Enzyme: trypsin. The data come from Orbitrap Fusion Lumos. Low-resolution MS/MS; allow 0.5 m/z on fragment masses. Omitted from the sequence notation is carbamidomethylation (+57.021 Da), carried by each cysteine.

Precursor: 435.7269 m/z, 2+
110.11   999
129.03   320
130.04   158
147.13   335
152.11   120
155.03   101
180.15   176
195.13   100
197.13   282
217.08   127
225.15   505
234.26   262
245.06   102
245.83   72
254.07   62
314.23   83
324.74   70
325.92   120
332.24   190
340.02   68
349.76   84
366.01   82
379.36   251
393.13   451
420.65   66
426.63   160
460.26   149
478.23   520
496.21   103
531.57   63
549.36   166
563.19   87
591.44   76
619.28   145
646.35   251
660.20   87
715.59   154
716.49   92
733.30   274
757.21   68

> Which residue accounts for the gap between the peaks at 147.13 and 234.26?
The match is serine (S): gap 87.13, residue mass 87.03.

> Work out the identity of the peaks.
y1-H2O+ 129.03
y1+ 147.13
a2+ 197.13
y2-NH3+ 217.08
b2+ 225.15
y2+ 234.26
b4+ 393.13
precursor-H2O++ 426.63
y4-H2O+ 460.26
y4+ 478.23
y5+ 549.36
b6-H2O+ 619.28
y6+ 646.35
y7+ 733.30

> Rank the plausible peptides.
HSPAPFSK - 99%

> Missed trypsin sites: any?
No, none.

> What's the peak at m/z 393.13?
The ion b4+ accounts for m/z 393.13: the first 4 residues (HSPA), charge 1+.

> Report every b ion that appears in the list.
b2 and b4.

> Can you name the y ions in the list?
y1, y2, y4, y5, y6 and y7.